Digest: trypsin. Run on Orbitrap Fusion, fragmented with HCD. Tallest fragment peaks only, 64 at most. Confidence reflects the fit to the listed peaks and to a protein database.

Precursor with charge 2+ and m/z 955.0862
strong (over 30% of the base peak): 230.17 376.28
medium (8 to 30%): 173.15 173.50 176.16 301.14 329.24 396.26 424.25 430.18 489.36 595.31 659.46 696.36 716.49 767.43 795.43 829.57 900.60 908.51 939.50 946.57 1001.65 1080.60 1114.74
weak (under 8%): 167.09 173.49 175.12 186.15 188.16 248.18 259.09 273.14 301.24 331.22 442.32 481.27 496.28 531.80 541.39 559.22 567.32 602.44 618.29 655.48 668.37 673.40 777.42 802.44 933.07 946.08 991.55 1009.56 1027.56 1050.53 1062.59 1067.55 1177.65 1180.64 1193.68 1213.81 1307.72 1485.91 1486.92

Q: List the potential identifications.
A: [TMT6plex]-H[Carbamidomethyl]GNTVLTALGGILK[TMT6plex]
Chance of being right: 0.90

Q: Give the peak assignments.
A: 376.28: y1, 489.36: y2, 602.44: y3, 659.46: y4, 716.49: y5, 829.57: y6, 900.60: y7, 1001.65: y8, 1114.74: y9, 1213.81: y10, 1485.91: y13, 424.25: b1, 481.27: b2, 595.31: b3, 696.36: b4, 795.43: b5, 908.51: b6, 1009.56: b7, 1080.60: b8, 1193.68: b9, 1307.72: b11, 777.42: b5-18, 991.55: b7-18, 496.28: b7-18^2+, 1062.59: b8-18, 531.80: b8-18^2+, 396.26: a1, 567.32: a3, 668.37: a4, 767.43: a5, 946.08: precursor-18^2+, 946.57: precursor-17^2+, 230.17: cleaved tag, 1486.92: y13 isotope